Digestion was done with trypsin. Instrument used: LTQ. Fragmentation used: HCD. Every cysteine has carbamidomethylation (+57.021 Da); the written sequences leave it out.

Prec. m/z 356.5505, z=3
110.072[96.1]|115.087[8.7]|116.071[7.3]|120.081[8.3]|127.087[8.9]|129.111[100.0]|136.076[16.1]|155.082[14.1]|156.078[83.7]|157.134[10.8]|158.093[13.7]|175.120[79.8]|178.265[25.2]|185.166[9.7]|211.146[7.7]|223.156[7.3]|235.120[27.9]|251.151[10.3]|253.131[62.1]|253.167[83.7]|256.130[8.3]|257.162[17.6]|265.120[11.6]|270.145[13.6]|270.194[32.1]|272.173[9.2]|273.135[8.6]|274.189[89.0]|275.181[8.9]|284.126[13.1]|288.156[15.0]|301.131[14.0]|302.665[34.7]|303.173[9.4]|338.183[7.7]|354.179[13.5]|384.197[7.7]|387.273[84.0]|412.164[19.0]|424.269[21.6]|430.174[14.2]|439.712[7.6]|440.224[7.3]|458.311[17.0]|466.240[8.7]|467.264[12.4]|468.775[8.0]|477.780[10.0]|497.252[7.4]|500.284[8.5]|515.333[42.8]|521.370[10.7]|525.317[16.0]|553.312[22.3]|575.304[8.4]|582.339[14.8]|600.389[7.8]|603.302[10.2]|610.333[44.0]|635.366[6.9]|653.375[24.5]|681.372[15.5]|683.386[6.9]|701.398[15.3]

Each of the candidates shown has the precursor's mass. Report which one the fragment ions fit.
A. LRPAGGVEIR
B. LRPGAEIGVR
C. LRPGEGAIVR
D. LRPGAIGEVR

It's C: LRPGEGAIVR. Matches (b and y ions) = 4 for A, 6 for B, 12 for C and 6 for D.

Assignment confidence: almost certain, 99%
Fragment assignments: 127.087 is b2-NH3^2+; 155.082 is PG internal; 158.093 is y1-NH3; 175.120 is y1; 253.167 is b2-NH3; 257.162 is y2-NH3; 270.194 is b2; 274.189 is y2; 284.126 is PGE internal; 387.273 is y3; 424.269 is b4; 440.224 is RPGE internal; 458.311 is y4; 468.775 is y9-H2O^2+; 477.780 is y9^2+; 515.333 is y5; 525.317 is a5; 553.312 is b5; 582.339 is a6; 610.333 is b6; 653.375 is a7; 681.372 is b7; 683.386 is y7-H2O; 701.398 is y7